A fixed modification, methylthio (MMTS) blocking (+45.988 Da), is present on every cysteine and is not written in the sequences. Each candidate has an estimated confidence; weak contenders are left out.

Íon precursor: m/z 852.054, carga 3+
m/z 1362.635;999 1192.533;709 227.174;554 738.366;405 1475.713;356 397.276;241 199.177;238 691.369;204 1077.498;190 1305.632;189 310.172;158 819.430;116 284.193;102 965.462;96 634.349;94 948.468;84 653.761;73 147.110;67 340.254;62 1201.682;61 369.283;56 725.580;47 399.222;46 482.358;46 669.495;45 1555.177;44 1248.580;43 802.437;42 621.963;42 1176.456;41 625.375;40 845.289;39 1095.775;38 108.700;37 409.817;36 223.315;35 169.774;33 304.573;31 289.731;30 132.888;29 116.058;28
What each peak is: 147.110: y1+ +K, 310.172: y2+ +Y, 634.349: y5+ +PQV, 691.369: y6+ +G, 819.430: y7+ +Q, 948.468: y8+ +E, 1077.498: y9+ +E, 1305.632: y11+ +ID, 1475.713: y13+ +IG, 738.366: y13++, 1192.533: b10+, 1362.635: b12+ +GI, 199.177: int IL-CO, 227.174: int IL, 284.193: int LIG, 340.254: int ILI, 397.276: int ILIG, 399.222: int IGID
Possible identities:
- RPLGCCMILIGIDEEQGPQVYK (prob. 90%)
Mods: only the fixed ones; Elemental formula: C109H180N28O32S5; Theoretical neutral mass: 2553.1922 Da; Backbone bonds with an ion: 11 of 21; Protein: Proteasome subunit alpha type-6 (Psma6, Q9QUM9); Peptide ends: one end was not made by the enzyme

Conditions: The sample originates from Mus musculus. The study asks whether CacyBP/SIP interacts with ribosomal proteins and affects ribosome function. FLAG-tagged CacyBP/SIP, or empty FLAG vector as control, was expressed in mouse neuroblastoma NB2a cells, immunoprecipitated with anti-FLAG resin, and co-purifying proteins were identified by mass spectrometry. Conditions of this sample: strain: NB2a neuroblastoma cell line; material: cell lysate. Protease for the digest: trypsin.